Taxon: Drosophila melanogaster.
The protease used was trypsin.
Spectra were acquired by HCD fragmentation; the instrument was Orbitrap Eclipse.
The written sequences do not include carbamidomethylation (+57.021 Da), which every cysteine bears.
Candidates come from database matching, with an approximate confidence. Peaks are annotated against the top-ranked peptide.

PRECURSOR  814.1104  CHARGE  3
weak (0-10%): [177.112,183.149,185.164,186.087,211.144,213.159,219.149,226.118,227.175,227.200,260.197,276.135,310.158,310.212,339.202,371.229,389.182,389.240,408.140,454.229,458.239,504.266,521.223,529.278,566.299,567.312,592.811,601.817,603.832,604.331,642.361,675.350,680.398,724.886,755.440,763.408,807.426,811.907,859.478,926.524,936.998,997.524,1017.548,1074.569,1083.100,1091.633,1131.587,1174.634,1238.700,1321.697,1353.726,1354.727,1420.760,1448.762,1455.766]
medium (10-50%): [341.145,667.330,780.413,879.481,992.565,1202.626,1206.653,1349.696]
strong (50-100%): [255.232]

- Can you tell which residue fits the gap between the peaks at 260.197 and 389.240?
  With a residue mass of 129.043, glutamate (E) matches the gap of 129.043.

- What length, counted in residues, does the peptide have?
  Its length is 23 residues.

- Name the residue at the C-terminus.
  Lysine, symbol K.

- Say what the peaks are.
  y8 992.565
y6 780.413
y7 879.481
y5 667.330
b13 1202.626
b14 1349.696
y9 1091.633
b13^2 601.817
y4 504.266
b15^2 724.886
b8 859.478
b15 1448.762
b11 1074.569
b11-17^2 529.278
LYDE internal 521.223
YDE internal 408.140
y10 1238.700
a13 1174.634
VL-28 internal 185.164
y2 260.197
b14^2 675.350
VL internal 213.159
b12^2 566.299
b13-18^2 592.811
y20^2 1083.100
IL internal 227.175
b3 276.135
GGA internal 186.087
a14 1321.697
y3-18 371.229
b10 1017.548
a15 1420.760
y3 389.240
b12 1131.587

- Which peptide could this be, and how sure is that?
  GAFSNILRGTGGAFVLVLYDEIK
Probability correct: 0.99
Next best: none close

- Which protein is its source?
  ADP,ATP carrier protein (sesB, Q26365), residues 287 to 309.

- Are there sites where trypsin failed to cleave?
  1 found, after R8.

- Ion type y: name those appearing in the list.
  y2, y3, y4, y5, y6, y7, y8, y9, y10 and y20.

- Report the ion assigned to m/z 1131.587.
  m/z 1131.587 is b12: the first 12 residues (GAFSNILRGTGG), charge 1+.